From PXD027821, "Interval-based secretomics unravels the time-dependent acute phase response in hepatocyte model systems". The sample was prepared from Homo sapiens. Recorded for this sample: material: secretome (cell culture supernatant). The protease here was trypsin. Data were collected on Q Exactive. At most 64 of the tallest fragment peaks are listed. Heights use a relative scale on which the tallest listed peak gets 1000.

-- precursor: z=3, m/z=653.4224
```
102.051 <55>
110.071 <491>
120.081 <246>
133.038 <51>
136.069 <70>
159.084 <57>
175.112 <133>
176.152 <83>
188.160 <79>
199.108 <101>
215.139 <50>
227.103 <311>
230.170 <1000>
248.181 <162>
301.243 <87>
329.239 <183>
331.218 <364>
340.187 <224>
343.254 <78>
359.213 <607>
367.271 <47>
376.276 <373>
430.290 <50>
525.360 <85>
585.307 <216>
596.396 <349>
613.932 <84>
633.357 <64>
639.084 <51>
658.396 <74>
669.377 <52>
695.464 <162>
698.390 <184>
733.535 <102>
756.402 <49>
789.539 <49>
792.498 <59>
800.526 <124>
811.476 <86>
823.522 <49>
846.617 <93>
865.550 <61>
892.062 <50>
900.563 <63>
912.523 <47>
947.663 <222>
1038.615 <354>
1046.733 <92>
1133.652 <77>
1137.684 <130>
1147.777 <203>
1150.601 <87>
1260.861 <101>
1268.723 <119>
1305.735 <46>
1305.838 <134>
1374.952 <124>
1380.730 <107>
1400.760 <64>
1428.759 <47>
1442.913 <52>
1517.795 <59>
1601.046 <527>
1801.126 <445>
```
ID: (+229.16)-EPEIITVTLK(+229.16)K(+229.16), firm
Chemical formula: C82[13C]12H163N16[15N]3O24; Theoretical neutral mass: 1957.2432 Da; Mass error: +1.1 ppm; Intensity explained: 41%; Bond coverage: 9 of 10; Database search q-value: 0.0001; Protein match: Afadin (AFDN, P55196); Position in protein: 1004-1014; Neutral mass: 1957.245 Da; Order not fixed by the main ion series: P2-E3
Ions assigned: y1 376.276, y2 733.535, y2(2+) 367.271, y3 846.617, y4 947.663, y5 1046.733, y6 1147.777, y7 1260.861, y10(2+) 800.526, b1 359.213, b3 585.307, b4 698.390, b5 811.476, b6 912.523, a1 331.218, internal-PEI 340.187, whole tag 230.170